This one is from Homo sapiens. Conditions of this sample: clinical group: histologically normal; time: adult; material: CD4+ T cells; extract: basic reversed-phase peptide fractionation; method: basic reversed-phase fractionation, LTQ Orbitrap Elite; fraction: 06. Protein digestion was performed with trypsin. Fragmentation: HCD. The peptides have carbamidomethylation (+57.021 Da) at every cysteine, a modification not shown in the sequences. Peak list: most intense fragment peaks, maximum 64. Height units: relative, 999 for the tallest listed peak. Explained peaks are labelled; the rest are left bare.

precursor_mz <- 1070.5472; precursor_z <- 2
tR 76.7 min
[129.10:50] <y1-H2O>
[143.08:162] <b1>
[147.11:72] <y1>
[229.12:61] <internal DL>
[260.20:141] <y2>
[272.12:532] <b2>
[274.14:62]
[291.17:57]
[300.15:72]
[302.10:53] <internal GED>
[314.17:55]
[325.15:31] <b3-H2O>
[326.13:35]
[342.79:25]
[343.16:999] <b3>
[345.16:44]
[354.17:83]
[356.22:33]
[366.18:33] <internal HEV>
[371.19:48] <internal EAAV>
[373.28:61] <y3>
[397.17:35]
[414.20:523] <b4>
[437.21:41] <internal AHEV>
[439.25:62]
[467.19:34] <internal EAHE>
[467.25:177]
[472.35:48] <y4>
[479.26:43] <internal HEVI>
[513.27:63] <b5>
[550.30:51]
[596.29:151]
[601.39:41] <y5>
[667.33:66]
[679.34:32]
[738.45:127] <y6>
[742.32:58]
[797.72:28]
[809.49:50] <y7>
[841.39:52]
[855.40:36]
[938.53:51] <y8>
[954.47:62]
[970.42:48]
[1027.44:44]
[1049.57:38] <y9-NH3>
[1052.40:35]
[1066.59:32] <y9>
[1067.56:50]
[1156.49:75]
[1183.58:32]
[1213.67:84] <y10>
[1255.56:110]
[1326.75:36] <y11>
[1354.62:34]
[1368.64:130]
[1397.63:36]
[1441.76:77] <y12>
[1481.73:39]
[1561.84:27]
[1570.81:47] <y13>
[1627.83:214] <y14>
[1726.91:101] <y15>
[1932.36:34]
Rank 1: [Carbamyl]-VEAAVGEDLFQEAHEVILK
Conf.: secure
Error: -2.3 ppm; Share of listed intensity explained: 66%; Backbone bonds with an ion: 18 of 18